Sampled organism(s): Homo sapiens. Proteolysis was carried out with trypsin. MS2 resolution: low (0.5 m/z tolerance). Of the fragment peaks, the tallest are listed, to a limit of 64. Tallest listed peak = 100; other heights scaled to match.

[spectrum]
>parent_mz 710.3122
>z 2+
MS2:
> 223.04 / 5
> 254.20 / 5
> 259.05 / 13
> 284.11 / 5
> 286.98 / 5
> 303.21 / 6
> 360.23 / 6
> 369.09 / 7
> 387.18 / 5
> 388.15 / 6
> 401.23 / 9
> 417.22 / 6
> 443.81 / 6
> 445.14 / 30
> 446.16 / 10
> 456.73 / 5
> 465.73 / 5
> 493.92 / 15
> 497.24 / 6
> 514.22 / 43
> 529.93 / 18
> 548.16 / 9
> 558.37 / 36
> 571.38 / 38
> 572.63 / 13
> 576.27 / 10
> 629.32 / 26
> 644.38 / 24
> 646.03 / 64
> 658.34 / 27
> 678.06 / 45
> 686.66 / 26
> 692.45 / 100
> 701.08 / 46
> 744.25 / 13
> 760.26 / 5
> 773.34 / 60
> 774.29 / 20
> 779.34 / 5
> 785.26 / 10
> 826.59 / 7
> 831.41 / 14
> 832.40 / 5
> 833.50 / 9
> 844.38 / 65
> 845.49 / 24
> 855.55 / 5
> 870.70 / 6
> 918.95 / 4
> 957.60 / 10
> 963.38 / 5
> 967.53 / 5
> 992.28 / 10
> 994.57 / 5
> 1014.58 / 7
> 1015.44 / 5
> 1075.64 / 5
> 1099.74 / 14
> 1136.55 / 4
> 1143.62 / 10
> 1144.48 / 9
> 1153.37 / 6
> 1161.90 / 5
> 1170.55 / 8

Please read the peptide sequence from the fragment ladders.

The precursor appears at m/z 710.3122 with charge 2+; its neutral mass is 1418.610 Da.

Take water plus a proton (19.018) as the start and read the y series from the C-terminus:
y? 303.21: +284.19 = a gap (could be F + H, or H + M(+15.99), or K/Q + R, in either order)
y? 360.23: +57.02 = G
y? 417.22: +56.99 = G
y? 514.22: +97.00 = P
y? 571.38: +57.16 = G
y? 658.34: +86.96 = S
y? 773.34: +115.00 = D
y? 844.38: +71.04 = A
y? 957.60: +113.22 = L/I
y? 1014.58: +56.98 = G
y? 1143.62: +129.04 = E
MH+ - last y ion: 276.00 = a gap (could be E + F, or E + M(+15.99), or L/I + Y, in either order)

From these steps alone: <276.00>EGLADSGPGG<284.19>. L = Leu or Ile.

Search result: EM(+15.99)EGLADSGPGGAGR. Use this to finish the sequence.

Gap 276.00 -> EM(+15.99) (276.078)
Gap 284.19 -> AGR (284.160)
Calculated mass 1418.610 Da; observed 1418.610 Da.

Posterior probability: 0.99
Fragment annotation:
844.38,y10
646.03,y14(2+)
773.34,y9
701.08,prec-18(2+)
514.22,y6
571.38,y7
445.14,b4-18
658.34,y8
629.32,b6-18
845.49,y10+i
774.29,y9+i
831.41,b8-18
259.05,b2-18
744.25,b7-18
446.16,b4-18+i
1143.62,y13
957.60,y11
576.27,b5
1144.48,y13+i
548.16,a5
1170.55,b13-18
1014.58,y12
360.23,y4
388.15,b3-18
497.24,y6-17
303.21,y3
417.22,y5
832.40,b8-18+i
387.18,y9(2+)
1015.44,y12+i